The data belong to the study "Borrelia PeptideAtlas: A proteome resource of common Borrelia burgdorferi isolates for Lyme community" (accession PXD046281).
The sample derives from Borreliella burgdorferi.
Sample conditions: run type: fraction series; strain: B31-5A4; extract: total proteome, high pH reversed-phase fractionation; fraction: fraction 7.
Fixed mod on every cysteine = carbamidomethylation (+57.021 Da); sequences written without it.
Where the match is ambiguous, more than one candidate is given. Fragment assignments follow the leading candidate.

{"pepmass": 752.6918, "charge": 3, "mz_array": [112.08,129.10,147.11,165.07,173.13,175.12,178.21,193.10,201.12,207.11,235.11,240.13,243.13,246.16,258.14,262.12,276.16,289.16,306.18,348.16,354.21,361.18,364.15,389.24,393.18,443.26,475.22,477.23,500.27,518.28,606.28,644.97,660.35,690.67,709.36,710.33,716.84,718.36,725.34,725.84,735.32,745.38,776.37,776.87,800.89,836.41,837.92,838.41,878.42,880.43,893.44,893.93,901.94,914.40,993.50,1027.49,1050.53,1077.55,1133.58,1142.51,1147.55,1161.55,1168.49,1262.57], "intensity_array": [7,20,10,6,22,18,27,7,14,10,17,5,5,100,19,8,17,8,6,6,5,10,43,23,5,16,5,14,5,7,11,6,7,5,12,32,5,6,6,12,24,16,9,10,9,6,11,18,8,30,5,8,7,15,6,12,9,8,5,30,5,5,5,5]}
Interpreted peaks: no assignments
Ranking: unassigned